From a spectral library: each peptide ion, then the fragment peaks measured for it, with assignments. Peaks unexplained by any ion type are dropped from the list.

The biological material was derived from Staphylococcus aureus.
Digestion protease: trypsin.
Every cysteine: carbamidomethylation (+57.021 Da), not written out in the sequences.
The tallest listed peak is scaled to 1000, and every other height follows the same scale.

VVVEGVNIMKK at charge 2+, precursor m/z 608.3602
    84.081: 60 <imm K-NH3>
    86.097: 316 <imm L/I>
    129.102: 150 <y(1)-H2O>
    130.086: 38 <y(1)-NH3>
    147.113: 105 <y(1)>
    171.149: 1000 <a(2)>
    199.144: 831 <b(2)>
    201.124: 103 <int(VE-CO)>
    229.118: 124 <int(VE)>
    275.208: 89 <y(2)>
    286.140: 47 <int(VEG)>
    298.212: 111 <b(3)>
    384.223: 38 <int(GVNI)>
    406.249: 83 <y(3)>
    450.754: 50 <y(8)-H2O++>
    459.762: 55 <y(8)++>
    509.293: 288 <y(9)++>
    558.827: 104 <y(10)++>
    633.375: 103 <y(5)>
    732.447: 48 <y(6)>
    789.466: 413 <y(7)>
    900.503: 70 <y(8)-H2O>
    918.509: 428 <y(8)>
    1017.576: 676 <y(9)>
    1116.641: 45 <y(10)>
Est. probability: 99%